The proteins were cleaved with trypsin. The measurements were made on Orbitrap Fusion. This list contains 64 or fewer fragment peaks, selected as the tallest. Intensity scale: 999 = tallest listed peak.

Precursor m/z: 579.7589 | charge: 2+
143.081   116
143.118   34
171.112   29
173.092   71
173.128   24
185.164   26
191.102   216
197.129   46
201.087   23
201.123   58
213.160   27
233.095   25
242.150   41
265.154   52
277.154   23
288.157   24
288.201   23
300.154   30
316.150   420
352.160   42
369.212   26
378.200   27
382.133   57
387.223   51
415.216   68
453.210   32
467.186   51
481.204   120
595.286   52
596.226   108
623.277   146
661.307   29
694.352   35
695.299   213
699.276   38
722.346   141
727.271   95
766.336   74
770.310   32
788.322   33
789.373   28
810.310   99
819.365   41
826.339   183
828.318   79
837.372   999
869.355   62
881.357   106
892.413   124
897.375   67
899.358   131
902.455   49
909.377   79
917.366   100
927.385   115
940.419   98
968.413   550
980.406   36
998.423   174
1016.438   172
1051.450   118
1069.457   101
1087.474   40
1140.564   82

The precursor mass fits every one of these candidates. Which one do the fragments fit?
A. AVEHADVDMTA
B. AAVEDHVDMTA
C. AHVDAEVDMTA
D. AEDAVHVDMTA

Answer: B
b and y ions that find a matching peak: 9 for A, 12 for B, 7 for C and 8 for D.

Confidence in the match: 99%
Fragment matches:
b2+ 143.081
internal-AV-CO 143.118
internal-AV 171.112
y2-H2O+ 173.092
y2+ 191.102
internal-MT 233.095
b3+ 242.150
internal-AVE 300.154
internal-DHV 352.160
internal-EDH 382.133
internal-DHVD 467.186
internal-VEDH 481.204
a6+ 595.286
b6+ 623.277
a7+ 694.352
b7+ 722.346
y7-H2O+ 770.310
y7+ 788.322
b8-H2O+ 819.365
b8+ 837.372
y8-H2O+ 899.358
y8+ 917.366
a9+ 940.419
b9+ 968.413
y9-H2O+ 998.423
y9+ 1016.438
b10-H2O+ 1051.450
b10+ 1069.457
y10+ 1087.474